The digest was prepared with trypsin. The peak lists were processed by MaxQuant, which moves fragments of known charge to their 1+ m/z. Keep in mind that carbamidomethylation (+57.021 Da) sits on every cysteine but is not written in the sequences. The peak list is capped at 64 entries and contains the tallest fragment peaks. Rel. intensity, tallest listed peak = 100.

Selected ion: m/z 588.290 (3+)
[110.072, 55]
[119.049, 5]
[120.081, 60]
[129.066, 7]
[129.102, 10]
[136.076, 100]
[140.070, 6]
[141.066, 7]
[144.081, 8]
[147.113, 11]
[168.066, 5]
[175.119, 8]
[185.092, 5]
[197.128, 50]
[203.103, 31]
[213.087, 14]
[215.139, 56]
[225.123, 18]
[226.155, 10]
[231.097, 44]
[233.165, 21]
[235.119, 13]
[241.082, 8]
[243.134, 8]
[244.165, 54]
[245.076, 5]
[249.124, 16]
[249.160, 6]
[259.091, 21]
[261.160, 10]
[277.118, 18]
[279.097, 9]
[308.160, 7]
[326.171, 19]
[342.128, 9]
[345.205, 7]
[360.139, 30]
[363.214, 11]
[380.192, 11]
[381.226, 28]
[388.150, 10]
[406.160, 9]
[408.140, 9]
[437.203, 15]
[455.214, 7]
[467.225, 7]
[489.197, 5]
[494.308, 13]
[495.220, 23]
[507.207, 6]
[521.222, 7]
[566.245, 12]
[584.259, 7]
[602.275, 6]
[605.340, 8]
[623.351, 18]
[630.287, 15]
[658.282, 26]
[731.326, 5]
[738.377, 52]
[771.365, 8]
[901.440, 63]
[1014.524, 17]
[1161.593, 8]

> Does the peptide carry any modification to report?
The answer is no.

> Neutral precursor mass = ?
M = (m/z − 1.00728) × 3 = 1761.848 Da.

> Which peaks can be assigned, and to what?
147.113 is y1 +K | 244.165 is y2 +P | 381.226 is y3 +H | 494.308 is y4 +I | 623.351 is y5 +E | 738.377 is y6 +D | 901.440 is y7 +Y | 1014.524 is y8 +L | 1161.593 is y9 +F | 243.134 is b2 +EL | 129.102 is y1-H2O | 226.155 is y2-H2O | 363.214 is y3-H2O | 605.340 is y5-H2O | 225.123 is b2-H2O | 326.171 is b3-H2O | 455.214 is b4-H2O | 584.259 is b5-H2O | 731.326 is b6-H2O | 215.139 is a2 | 203.103 is int TE-CO | 213.087 is int TE-H2O | 231.097 is int TE | 233.165 is int FL-CO | 235.119 is int HP | 241.082 is int EE-H2O | 245.076 is int DE | 249.124 is int EF-CO | 259.091 is int EE | 261.160 is int FL | 277.118 is int EF | 279.097 is int YD | 342.128 is int TEE-H2O | 360.139 is int TEE | 380.192 is int EIH | 388.150 is int EEF-H2O | 406.160 is int EEF | 408.140 is int YDE | 495.220 is int DEIH | 507.207 is int TEEF | 521.222 is int LYDE | 110.072 is imm H | 120.081 is imm F | 136.076 is imm Y

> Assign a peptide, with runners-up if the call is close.
* ELTEEFLYDEIHPK 99%

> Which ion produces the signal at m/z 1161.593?
The identity of the m/z 1161.593 peak is y9: the last 9 residues (FLYDEIHPK), charge 1+.

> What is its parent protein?
Twinfilin (SFRICE_009122, A0A2H1V2A1, Spodoptera frugiperda), residues 301 to 314 (shared; other genes: 1).

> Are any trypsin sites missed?
There are none.